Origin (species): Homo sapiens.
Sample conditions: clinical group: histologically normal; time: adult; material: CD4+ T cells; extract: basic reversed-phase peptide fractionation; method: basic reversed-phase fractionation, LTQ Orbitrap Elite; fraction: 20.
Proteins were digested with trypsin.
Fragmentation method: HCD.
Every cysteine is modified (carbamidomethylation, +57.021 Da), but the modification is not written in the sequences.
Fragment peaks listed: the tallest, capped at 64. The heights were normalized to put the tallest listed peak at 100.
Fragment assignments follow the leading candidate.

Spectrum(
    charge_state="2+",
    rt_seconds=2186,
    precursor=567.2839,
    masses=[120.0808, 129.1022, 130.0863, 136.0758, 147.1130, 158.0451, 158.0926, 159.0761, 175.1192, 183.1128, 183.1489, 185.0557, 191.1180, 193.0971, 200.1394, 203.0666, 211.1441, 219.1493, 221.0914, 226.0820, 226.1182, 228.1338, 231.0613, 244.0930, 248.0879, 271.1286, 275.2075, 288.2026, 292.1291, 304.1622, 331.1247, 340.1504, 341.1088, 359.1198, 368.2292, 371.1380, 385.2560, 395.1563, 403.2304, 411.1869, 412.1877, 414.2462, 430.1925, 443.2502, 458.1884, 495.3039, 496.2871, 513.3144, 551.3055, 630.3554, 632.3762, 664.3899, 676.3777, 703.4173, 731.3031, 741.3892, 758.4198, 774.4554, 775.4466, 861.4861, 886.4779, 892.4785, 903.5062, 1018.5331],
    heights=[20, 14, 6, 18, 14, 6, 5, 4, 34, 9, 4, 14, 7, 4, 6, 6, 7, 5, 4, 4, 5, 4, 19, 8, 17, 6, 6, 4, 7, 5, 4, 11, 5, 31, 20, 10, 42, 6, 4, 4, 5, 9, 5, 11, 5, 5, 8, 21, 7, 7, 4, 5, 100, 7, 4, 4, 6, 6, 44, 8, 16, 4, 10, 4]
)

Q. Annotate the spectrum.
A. 136.0758 is Imm-Y | 158.0926 is y1-NH3 | 175.1192 is y1 | 183.1489 is int(PL-CO) | 200.1394 is int(QV-CO) | 203.0666 is a2 | 211.1441 is int(PL) | 226.1182 is int(QP) | 228.1338 is int(QV) | 231.0613 is b2 | 244.0930 is int(DQ) | 288.2026 is y2 | 292.1291 is int(YQ) | 331.1247 is a3 | 341.1088 is b3-H2O | 359.1198 is b3 | 368.2292 is y3-NH3 | 385.2560 is y3 | 430.1925 is a4 | 458.1884 is b4 | 495.3039 is y4-H2O | 496.2871 is y4-NH3 | 513.3144 is y4 | 676.3777 is y5 | 731.3031 is b6-H2O | 758.4198 is y6-NH3 | 775.4466 is y6 | 886.4779 is y7-NH3 | 903.5062 is y7 | 1018.5331 is y8

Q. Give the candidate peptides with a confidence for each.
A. N[Deamidated]DQVYQPLR
How sure: 99%

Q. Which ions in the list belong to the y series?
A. y1, y2, y3, y4, y5, y6, y7 and y8.

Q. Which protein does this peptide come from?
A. T-cell surface glycoprotein CD3 delta chain (CD3D, P04234), residues 145 to 153.

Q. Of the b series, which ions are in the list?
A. b2, b3 and b4.